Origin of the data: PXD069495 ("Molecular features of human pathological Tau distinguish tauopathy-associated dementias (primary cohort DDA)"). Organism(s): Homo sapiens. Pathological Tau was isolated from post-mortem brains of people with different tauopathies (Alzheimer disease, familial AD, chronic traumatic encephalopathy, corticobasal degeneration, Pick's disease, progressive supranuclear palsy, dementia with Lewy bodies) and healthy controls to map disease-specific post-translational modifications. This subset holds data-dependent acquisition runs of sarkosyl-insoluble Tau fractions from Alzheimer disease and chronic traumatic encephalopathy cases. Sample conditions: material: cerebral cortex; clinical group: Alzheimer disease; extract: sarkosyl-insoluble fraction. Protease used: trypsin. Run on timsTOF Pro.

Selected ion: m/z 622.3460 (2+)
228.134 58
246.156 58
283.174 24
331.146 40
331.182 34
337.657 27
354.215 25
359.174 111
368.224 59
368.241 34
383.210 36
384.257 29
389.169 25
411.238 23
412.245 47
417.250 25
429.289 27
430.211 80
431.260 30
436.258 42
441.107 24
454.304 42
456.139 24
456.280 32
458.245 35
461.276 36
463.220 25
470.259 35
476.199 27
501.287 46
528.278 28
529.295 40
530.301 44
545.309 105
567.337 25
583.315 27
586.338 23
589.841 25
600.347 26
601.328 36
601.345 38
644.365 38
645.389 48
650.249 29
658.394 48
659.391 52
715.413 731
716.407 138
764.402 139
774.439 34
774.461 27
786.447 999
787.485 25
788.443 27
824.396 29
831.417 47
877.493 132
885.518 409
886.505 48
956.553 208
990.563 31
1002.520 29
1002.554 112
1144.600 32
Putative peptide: VGMAVAGLLADAR
Estimated probability: 0.99
Monoisotopic mass: 1242.6754 Da
Precursor error: +1.6 ppm
Intensity explained: 57%
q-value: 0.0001
Residues the ladder does not order: V1-M3, L9-D11, A12-R13
Matched peaks: y2+ at 246.156 | y5+ at 545.309 | y6+ at 658.394 | y7+ at 715.413 | y8+ at 786.447 | y9+ at 885.518 | y10+ at 956.553 | b4+ at 359.174 | b5+ at 458.245 | y5-NH3+ at 528.278 | a4+ at 331.182 | int. VAG at 228.134